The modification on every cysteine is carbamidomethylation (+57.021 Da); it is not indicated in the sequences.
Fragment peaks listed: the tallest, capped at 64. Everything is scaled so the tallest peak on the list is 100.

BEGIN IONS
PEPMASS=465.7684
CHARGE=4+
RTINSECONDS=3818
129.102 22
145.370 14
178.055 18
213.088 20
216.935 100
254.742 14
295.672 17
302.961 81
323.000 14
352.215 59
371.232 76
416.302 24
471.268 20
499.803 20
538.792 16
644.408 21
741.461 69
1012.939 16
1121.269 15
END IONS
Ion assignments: y(6) 2+ 371.232, y(6) 741.461, y(3) 416.302, y(5) 644.408, b(4) 471.268, y(9) 2+ 499.803
Proposed sequence: AKRDFLMSGLPDLLKR - fairly high, 90%
Modified residues: none | Chemical formula: C83H142N24O22S | Monoisotopic mass: 1859.0451 Da | Precursor error: -0.3 ppm | Explained intensity: 36% | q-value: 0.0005 | Protein match: ATPase family AAA domain-containing protein 5 (ATAD5, Q96QE3) | Position in protein: 833-848 | Order not fixed by the main ion series: A1-D4, F5-M7, S8-L10, D12-L13, L14-R16

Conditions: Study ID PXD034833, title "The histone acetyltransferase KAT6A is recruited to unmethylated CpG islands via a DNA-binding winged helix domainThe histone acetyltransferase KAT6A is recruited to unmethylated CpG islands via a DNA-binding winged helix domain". The specimen is from Homo sapiens. The sample: strain: HEK293; material: cells; extract: FLAG immunoprecipitation. Protein digestion was performed with trypsin. Note that the data were acquired on Q Exactive HF with HCD fragmentation.